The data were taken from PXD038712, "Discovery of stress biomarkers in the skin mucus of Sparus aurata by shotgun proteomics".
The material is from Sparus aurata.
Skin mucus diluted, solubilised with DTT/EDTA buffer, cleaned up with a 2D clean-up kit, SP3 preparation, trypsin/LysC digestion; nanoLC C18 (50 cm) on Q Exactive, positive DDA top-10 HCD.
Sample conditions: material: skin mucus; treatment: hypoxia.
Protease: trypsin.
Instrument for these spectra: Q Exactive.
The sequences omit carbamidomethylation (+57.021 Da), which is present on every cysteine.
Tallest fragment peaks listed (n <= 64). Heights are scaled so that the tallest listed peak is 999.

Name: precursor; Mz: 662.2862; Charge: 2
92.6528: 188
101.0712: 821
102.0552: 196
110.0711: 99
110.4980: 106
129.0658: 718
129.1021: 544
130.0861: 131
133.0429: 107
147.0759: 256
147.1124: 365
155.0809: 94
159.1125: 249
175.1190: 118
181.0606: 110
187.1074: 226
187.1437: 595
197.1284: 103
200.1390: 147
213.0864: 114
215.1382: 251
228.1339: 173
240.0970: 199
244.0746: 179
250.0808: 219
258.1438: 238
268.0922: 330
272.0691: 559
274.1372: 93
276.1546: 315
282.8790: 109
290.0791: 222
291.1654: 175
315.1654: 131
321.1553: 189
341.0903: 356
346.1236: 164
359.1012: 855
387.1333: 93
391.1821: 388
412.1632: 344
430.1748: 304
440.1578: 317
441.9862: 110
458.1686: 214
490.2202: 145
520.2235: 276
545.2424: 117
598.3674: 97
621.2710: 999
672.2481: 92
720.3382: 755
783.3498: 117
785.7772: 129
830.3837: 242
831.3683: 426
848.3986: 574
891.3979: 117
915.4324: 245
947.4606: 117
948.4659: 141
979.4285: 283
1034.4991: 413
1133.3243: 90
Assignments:
immonium Q 101.0712
a1 102.0552
y1-H2O 129.1021
y1-NH3 130.0861
immonium C(cam) 133.0429
y1 147.1124
int SV-CO 159.1125
int SV 187.1074
int VQ-CO 200.1390
int VQ 228.1339
y2-H2O 258.1438
b2-H2O 272.0691
y2 276.1546
b2 290.0791
int SVQ 315.1654
int TED 346.1236
b3-H2O 359.1012
y3 391.1821
b4-H2O 458.1686
y4 520.2235
y5 621.2710
y6 720.3382
y7-H2O 830.3837
y7-NH3 831.3683
y7 848.3986
y8 947.4606
y8 M+1 948.4659
y9 1034.4991
First choice: ECSVQVTEDEK
Estimated probability: 90%
Theoretical neutral mass: 1322.5660 Da
Error: -6.2 ppm
Share of listed intensity explained: 58%
Cleavages seen: 9 of 10
Protein: Ubiquitin like 4A (UBL4A, A0A671V7F3)
Protein positions: 12-22
Protein's organism: Sparus aurata